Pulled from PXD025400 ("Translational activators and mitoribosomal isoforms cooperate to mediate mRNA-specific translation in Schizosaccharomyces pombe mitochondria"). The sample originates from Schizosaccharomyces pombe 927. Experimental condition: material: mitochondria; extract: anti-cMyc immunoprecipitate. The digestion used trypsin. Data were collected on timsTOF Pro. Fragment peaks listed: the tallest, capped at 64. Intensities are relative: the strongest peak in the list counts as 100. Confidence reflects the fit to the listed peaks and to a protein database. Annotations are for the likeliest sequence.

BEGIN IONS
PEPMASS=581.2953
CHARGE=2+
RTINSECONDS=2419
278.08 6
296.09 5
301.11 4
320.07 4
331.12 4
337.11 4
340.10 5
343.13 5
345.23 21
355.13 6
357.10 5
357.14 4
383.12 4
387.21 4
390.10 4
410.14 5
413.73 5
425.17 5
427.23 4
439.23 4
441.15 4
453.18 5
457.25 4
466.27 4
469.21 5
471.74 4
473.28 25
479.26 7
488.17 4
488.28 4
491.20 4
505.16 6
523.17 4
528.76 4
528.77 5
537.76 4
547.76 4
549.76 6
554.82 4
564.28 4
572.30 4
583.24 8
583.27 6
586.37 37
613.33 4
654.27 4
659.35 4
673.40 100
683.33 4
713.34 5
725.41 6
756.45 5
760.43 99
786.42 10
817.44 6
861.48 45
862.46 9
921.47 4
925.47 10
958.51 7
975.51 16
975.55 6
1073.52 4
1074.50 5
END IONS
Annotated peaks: 345.23 y3 +GIR, 473.28 y4 +Q, 586.37 y5 +L, 673.40 y6 +S, 760.43 y7 +S, 861.48 y8 +T, 975.51 y9 +N, 479.26 y9-H2O++, 1073.52 y10-NH3, 572.30 p-H2O++, 331.12 internal DNT
Peptide matches:
1. ADNTSSLQGIR, almost certain
Molecular formula: C46H80N16O19
Theoretical neutral mass: 1160.5786 Da
Mass error: -2.2 ppm
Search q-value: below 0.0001
Source protein: Uncharacterized membrane protein C14C4.07 (SPAC14C4.07, O13714)
Location: 479-489
Species: Schizosaccharomyces pombe
Observed mass: 1160.576 Da
Order not fixed by the main ion series: A1-D2, G9-R11